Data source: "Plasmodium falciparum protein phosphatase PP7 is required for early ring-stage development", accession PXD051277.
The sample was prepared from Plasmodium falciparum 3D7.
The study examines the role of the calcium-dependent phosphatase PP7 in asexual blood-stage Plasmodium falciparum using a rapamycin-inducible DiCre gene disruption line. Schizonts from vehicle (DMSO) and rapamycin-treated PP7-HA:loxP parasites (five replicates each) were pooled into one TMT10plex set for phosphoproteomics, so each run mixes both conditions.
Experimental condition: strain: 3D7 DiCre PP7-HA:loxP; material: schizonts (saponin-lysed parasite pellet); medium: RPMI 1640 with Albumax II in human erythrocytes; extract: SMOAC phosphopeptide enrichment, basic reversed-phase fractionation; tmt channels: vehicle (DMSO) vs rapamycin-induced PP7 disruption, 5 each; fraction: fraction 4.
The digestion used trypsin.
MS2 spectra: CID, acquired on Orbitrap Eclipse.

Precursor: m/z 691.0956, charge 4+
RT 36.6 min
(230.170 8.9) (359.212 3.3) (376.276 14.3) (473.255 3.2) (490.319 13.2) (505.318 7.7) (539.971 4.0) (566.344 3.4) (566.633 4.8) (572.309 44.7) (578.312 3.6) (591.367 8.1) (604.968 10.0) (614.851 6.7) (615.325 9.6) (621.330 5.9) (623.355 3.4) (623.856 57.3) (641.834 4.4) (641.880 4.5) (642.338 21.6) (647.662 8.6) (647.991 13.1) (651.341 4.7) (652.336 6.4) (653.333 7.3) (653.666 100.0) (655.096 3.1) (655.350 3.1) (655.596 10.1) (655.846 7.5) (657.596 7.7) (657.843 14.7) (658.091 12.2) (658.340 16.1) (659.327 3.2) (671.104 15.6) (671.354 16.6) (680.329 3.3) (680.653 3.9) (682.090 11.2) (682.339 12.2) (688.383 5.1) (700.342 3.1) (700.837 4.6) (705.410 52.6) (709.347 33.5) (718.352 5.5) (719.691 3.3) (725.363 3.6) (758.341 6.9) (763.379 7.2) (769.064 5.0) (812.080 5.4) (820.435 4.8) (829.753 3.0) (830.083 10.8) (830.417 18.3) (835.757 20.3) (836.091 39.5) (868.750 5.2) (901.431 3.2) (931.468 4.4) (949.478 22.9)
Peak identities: 376.276 y1; 490.319 y2; 591.367 y3; 705.410 y4; 820.435 y5; 949.478 y6; 758.341 y10^2; 359.212 b1; 473.255 b2; 566.344 b6^2; 623.856 b7^2; 604.968 b11^3; 688.383 y4-NH3; 931.468 y6-H2O; 709.347 y10-H3PO4^2; 614.851 b7-H2O^2; 230.170 whole tag
Peptide: [TMT6plex]-ENISTK[TMT6plex]DT[Phospho]RNDEDNTNK[TMT6plex]
Confidence: 55%
Next best: [TMT6plex]-ENIS[Phospho]TK[TMT6plex]DTRNDEDNTNK[TMT6plex] (35%); [TMT6plex]-ENIST[Phospho]K[TMT6plex]DTRNDEDNTNK[TMT6plex] (5%)
Measured neutral mass: 2760.353 Da